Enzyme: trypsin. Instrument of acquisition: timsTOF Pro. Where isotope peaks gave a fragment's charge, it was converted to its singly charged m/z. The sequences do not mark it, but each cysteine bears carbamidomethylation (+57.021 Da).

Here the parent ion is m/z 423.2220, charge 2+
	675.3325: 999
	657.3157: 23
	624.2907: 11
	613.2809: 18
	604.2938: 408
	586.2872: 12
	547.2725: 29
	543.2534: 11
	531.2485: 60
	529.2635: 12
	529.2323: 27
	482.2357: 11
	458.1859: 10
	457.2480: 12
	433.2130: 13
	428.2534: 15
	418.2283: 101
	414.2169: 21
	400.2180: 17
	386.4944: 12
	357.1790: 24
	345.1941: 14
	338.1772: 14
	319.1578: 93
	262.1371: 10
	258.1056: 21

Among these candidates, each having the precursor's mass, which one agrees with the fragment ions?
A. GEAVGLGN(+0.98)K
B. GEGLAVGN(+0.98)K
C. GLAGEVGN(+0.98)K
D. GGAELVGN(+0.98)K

C, namely GLAGEVGN(+0.98)K. How many b and y ions does each candidate match? 4 for A, 4 for B, 6 for C and 3 for D.

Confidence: 99%
Annotated peaks: 258.11 AGE internal | 262.14 y2 | 319.16 y3 | 357.18 AGEV internal | 400.22 y4-H2O | 414.22 precursor-H2O 2+ | 418.23 y4 | 529.26 y5-H2O | 547.27 y5 | 586.29 y6-H2O | 604.29 y6 | 657.32 y7-H2O | 675.33 y7